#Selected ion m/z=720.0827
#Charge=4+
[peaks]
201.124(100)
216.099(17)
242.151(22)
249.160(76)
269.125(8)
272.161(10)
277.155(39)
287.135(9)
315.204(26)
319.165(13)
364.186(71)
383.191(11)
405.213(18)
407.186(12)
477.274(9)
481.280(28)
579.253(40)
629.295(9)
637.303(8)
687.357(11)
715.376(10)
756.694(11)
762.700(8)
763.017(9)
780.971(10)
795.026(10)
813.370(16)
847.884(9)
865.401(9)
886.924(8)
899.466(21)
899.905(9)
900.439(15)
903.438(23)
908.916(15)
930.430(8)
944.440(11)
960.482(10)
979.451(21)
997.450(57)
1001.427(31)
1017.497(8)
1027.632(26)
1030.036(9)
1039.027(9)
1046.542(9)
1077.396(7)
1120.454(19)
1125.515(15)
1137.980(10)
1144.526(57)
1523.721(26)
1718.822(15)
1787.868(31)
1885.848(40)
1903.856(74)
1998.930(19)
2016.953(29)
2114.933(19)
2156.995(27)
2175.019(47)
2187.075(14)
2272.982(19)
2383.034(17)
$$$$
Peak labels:
315.20,y3 +PAK
579.25,y5 +PS(ph)
813.37,y7 +PH
407.19,y7(2+)
997.45,y9 +PS
1144.53,y10 +F
1001.43,y18(2+)
2114.93,y19 +L
2272.98,y21 +SA
201.12,b2 +TV
364.19,b3 +Y
477.27,b4 +L
481.28,y5-H3PO4
715.38,y7-H3PO4
899.47,y9-H3PO4
979.45,y9-H2O
1046.54,y10-H3PO4
865.40,y16-H3PO4(2+)
908.92,y17-H3PO4(2+)
1903.86,y18-H3PO4
2016.95,y19-H3PO4
2175.02,y21-H3PO4
2383.03,y22-H2O
216.10,int. QS
242.15,int. LQ
249.16,int. YL-CO
269.13,int. QSA-H2O
272.16,int. SAL
277.16,int. YL
287.14,int. QSA
405.21,int. YLQ
What it could be:
1. TVYLQSALSSS(ph)TSAEKFPSPHPS(ph)PAK	35%
2. TVYLQSALSSSTS(ph)AEKFPSPHPS(ph)PAK	35%
3. TVYLQSALSSST(ph)SAEKFPSPHPS(ph)PAK	25%
The site of the modification is ambiguous.
Species: Homo sapiens | Precursor neutral mass: 2876.302 Da

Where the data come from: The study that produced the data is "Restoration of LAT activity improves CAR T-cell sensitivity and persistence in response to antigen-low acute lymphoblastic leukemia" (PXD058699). The sample was obtained from Homo sapiens. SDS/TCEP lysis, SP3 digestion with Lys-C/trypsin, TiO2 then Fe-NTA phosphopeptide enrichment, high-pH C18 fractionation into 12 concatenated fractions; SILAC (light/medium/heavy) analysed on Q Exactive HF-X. The proteins had been digested by trypsin. Instrument for these spectra: Q Exactive HF-X. Charge deconvolution was applied to those fragments whose charge was readable.